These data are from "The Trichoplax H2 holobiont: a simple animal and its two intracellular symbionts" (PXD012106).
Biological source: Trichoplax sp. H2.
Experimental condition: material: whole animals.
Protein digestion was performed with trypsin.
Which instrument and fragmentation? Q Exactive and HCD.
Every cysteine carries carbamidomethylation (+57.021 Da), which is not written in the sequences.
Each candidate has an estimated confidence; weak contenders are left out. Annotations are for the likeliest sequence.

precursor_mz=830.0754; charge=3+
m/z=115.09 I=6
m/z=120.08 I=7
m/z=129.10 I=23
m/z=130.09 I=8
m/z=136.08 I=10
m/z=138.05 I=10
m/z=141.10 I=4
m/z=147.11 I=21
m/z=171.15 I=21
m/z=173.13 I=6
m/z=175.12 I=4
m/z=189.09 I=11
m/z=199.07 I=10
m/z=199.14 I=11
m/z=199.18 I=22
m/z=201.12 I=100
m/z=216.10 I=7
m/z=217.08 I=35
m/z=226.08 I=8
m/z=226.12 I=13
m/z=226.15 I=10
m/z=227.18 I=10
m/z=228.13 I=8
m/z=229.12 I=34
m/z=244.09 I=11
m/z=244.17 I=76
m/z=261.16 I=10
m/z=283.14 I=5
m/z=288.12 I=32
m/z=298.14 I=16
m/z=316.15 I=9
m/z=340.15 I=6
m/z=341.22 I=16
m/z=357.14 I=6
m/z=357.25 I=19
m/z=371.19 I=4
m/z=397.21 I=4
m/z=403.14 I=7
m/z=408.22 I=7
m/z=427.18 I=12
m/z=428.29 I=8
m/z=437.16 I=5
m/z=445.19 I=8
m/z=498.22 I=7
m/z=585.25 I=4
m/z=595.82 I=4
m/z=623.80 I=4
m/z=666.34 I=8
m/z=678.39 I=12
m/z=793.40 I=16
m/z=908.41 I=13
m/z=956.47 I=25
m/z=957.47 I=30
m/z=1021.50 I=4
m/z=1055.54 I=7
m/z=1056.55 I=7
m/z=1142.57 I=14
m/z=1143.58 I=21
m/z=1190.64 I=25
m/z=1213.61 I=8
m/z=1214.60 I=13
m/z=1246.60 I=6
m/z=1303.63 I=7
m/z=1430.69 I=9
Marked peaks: {"147.11": "y1", "261.16": "y2", "408.22": "y3", "908.41": "y7", "1021.50": "y8", "1246.60": "y10", "623.80": "y10++", "1303.63": "y11", "199.14": "b2", "371.19": "b4", "129.10": "y1-H2O", "130.09": "y1-NH3", "171.15": "a2", "120.08": "F immonium"}
Likeliest peptide: VVGDPFTNVQQGPQIDQEQFNK
Chance of being right: 90%
Modifications: none
Theoretical neutral mass: 2487.2030 Da
Mass error: +0.5 ppm
Share of listed intensity explained: 16%
Order not shown by the fragments: G3-D4, P5-Q11, P13-Q14, D16-Q19
Probably mixed in: DISEASVYDSYALPK (2+), giving b2 229.12, y2 244.17, b3 316.15, y3 357.25, y4 428.29, b4 445.19, y6 678.39, y8 956.47, y9 1055.54, y10 1142.57, y11 1213.61